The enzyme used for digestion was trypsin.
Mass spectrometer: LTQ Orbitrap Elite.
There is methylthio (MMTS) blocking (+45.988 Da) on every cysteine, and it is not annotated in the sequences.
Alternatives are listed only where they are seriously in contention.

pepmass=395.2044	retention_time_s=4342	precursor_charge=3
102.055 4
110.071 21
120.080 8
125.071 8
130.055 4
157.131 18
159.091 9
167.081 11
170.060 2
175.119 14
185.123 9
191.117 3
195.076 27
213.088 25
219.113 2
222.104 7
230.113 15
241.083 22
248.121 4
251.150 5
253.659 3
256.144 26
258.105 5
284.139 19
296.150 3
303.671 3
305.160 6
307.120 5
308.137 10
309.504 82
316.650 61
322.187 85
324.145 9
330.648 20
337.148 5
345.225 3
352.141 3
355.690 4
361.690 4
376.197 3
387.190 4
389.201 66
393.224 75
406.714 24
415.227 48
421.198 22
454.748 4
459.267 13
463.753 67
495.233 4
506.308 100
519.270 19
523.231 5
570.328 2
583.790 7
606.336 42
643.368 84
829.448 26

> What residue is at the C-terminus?
R (arginine).

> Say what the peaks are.
506.308 y4; 322.187 y2; 643.368 y5; 309.504 y7+++; 393.224 y3; 463.753 y7++; 389.201 prec-H2O+++; 415.227 y6++; 256.144 int. PW-CO; 829.448 y6; 406.714 y6-NH3++; 421.198 int. PWH; 241.083 b2-NH3; 110.071 H immonium; 330.648 b5-H2O++; 519.270 y8-H2O++; 284.139 int. PW; 230.113 a2; 175.119 y1; 324.145 int. WH; 159.091 W immonium; 120.080 F immonium; 305.160 y2-NH3; 523.231 b4-H2O; 337.148 b3-H2O; 258.105 b2; 251.150 int. HL; 387.190 b6-H2O++; 102.055 E immonium; 191.117 int. AF-CO; 296.150 int. WH-CO; 253.659 y4++; 376.197 y3-NH3; 219.113 int. AF

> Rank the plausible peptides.
QEPWHLAFR
Confidence: 0.99